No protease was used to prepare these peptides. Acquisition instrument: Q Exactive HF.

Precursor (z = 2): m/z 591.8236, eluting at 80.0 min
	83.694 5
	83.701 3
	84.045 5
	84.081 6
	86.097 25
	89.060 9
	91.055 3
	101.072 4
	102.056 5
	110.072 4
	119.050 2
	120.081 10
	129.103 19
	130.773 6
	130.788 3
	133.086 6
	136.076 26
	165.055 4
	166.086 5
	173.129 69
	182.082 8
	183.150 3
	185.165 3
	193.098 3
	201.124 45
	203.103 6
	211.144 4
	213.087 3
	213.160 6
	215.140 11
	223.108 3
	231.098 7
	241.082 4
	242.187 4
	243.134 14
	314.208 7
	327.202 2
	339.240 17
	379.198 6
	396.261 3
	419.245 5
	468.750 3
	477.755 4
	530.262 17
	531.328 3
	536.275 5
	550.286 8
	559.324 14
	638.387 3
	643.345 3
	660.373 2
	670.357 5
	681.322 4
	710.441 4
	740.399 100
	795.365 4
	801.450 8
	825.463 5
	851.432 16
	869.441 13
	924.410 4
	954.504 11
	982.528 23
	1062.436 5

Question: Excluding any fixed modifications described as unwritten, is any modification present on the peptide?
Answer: The answer is no.

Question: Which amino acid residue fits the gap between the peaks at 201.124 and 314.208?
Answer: Here the gap is 113.084, a match for leucine or isoleucine (L/I) with its residue mass of 113.084.

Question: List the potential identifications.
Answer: TVIEPLKGYY (prob. 99%)

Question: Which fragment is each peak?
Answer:
182.082,y1
530.262,y4
643.345,y5
740.399,y6
869.441,y7
982.528,y8
201.124,b2
314.208,b3
851.432,y7-H2O
173.129,a2
183.150,internal PL-CO
185.165,internal VI-CO
211.144,internal PL
213.160,internal VI
215.140,internal IE-CO
242.187,internal LK
243.134,internal IE
339.240,internal PLK
396.261,internal PLKG
559.324,internal PLKGY
84.045,immonium E-H2O
84.081,immonium K-NH3
86.097,immonium L/I
102.056,immonium E
136.076,immonium Y

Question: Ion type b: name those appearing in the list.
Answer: b2 and b3.